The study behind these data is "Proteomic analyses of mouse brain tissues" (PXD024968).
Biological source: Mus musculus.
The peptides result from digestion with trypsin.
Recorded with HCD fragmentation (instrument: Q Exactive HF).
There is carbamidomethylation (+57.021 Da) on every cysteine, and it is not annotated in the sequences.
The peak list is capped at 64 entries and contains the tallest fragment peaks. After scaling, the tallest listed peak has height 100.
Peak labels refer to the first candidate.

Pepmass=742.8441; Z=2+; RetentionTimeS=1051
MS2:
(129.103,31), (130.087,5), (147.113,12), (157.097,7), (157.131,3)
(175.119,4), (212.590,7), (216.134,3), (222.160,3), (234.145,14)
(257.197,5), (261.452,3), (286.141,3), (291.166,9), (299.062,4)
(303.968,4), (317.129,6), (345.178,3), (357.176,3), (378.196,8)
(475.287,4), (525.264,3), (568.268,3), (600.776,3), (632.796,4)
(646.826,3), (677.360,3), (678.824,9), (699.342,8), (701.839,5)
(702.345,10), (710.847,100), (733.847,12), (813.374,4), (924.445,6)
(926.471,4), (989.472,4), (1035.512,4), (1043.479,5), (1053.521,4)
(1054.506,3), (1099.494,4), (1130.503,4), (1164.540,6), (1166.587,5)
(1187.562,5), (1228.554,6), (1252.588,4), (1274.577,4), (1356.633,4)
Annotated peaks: [(147.113, "y1"), (234.145, "y2"), (291.166, "y3"), (378.196, "y4"), (525.264, "y5"), (157.097, "b2"), (286.141, "b3"), (357.176, "b4"), (699.342, "b7"), (813.374, "b8"), (130.087, "y1-17"), (216.134, "y2-18"), (1274.577, "b13-64"), (129.103, "a2"), (710.847, "precursor-64^2"), (733.847, "precursor-18^2")]
Ranking:
1) GVEAARDNM[+15.9949]FSGSK | high, 99%
PTMs: oxidation on M9; Theoretical neutral mass: 1483.6725 Da; Mass error: +0.7 ppm; Intensity explained: 60%; Backbone bonds with an ion: 10 of 13; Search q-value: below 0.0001; Neutral mass: 1483.674 Da